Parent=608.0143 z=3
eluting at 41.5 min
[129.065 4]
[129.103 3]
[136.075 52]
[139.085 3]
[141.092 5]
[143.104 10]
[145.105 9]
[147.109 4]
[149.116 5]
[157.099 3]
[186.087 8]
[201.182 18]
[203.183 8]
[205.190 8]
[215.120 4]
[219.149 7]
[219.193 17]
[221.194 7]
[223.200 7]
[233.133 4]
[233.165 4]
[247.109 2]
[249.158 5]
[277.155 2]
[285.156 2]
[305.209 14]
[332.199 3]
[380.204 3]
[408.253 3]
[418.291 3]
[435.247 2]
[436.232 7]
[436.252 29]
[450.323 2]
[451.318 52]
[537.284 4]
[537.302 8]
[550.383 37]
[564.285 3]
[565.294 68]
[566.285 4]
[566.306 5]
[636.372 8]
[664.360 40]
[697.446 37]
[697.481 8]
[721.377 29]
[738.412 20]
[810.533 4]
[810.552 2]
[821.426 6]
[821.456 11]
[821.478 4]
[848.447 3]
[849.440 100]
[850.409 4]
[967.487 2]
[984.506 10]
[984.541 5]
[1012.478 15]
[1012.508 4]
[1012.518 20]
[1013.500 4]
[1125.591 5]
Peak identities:
y1 +K(itraq8)	451.318
y2 +V	550.383
y3 +F	697.446
y4 +I	810.533
b1 +(itraq8)-M	436.252
b2 +E	565.294
b3 +V	664.360
b4 +G	721.377
b5 +Q	849.440
b6 +Y	1012.508
b7 +I	1125.591
a1	408.253
a2	537.302
a3	636.372
a6	984.506
internal-GQ	186.087
internal-YI-CO	249.158
internal-YI	277.155
internal-VGQ	285.156
immonium Y	136.075
tag ion	305.209
Top candidate: (itraq8)-MEVGQYIFVK(itraq8)
Probability correct: 0.99
Precursor error: -6.0 ppm | Matched intensity: 66% | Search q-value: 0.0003 | From protein: NADPH oxidase 2 (CYBB, A0ABI7VUM0) | Stretches of unproven order: none

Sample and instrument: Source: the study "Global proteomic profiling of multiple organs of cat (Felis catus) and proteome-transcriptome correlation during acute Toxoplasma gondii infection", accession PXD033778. Sample from Felis catus. The proteins were cleaved with trypsin. These spectra were measured on TripleTOF 5600.